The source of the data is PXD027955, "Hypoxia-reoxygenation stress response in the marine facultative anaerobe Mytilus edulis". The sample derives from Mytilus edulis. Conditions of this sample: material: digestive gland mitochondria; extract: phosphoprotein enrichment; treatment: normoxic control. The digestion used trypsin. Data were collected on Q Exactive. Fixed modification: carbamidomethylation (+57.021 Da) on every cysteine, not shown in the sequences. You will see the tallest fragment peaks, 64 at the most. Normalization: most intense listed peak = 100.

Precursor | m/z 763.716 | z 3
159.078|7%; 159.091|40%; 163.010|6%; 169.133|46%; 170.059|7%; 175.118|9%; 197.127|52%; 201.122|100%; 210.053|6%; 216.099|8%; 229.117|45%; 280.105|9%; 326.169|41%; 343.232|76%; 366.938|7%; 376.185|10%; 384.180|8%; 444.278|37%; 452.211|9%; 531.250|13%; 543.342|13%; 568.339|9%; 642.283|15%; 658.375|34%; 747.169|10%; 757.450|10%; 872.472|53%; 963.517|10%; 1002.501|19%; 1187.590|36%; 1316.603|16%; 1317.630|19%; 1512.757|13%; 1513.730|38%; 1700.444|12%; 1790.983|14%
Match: DIFSASGVPVEWEDVDVTPVK
Confidence: 0.99
Other candidates: -
Calculated monoisotopic mass: 2288.1212 Da; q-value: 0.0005; Source protein: isocitrate dehydrogenase (NAD(+)) (MEDL_51462, A0A8S3TZL8); Protein's organism: Mytilus edulis
Ions assigned:
201.12: a2
343.23: y3
872.47: y8
197.13: int VP
169.13: int VP-CO
229.12: b2
326.17: int PVE
159.09: imm W
444.28: y4
1187.59: y10
658.38: y6
543.34: y5
1512.76: y13
757.45: y7
376.19: b3
216.10: int ASG